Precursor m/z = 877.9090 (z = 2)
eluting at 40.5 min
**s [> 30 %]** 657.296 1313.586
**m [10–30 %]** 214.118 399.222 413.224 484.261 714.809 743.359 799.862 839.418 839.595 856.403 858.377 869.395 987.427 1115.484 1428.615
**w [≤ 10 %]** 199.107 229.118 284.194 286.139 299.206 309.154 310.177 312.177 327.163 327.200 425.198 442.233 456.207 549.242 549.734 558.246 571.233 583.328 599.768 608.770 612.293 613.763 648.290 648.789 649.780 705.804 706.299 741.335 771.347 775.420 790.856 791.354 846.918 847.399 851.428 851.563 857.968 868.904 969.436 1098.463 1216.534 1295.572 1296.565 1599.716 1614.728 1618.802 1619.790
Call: [+43.0058]-LGLDPTQEDC[+57.0215]VATHR
Probability: 0.99
PTMs: carbamylation on the N-terminus and carbamidomethylation on C10
Precursor mass error: -1.1 ppm
Matched intensity: 77%
Bond coverage: 14 of 14
From protein: Hexokinase-2 (HK2, P52789)
Organism: Homo sapiens
Interpreted peaks: 199.107 int(PT), 214.118 b2, 229.118 int(LD), 286.139 int(GLD), 299.206 a3, 309.154 int(PTQ-H2O), 312.177 y2, 327.163 int(PTQ), 327.200 b3, 413.224 y3, 456.207 int(PTQE), 484.261 y4, 549.242 y9-H2O²⁺, 549.734 y9-NH3²⁺, 558.246 y9²⁺, 571.233 int(PTQED), 583.328 y5, 599.768 y10-H2O²⁺, 608.770 y10²⁺, 648.290 y11-H2O²⁺, 648.789 y11-NH3²⁺, 657.296 y11²⁺, 705.804 y12-H2O²⁺, 706.299 y12-NH3²⁺, 714.809 y12²⁺, 743.359 y6, 771.347 y13²⁺, 790.856 b14²⁺, 791.354 y14-NH3²⁺, 799.862 y14²⁺, 858.377 y7, 868.904 precursor-H2O²⁺, 869.395 precursor-NH3²⁺, 987.427 y8, 1098.463 y9-NH3, 1115.484 y9, 1216.534 y10, 1295.572 y11-H2O, 1296.565 y11-NH3, 1313.586 y11, 1428.615 y12

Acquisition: Species: Homo sapiens. The study examines how HER2-positive BT-474 breast cancer cells respond to the kinase inhibitor lapatinib and how kinome reprogramming and signalling rewiring arise in an established lapatinib-resistant cell line model. Proteome, kinome and phosphoproteome were profiled by mass spectrometry in three biological replicates. Experimental condition: strain: BT-474; material: cultured breast cancer cells; extract: full proteome, hydrophilic strong anion exchange fractionation; fraction: 13. Protein digestion was performed with trypsin. Fragmented by HCD.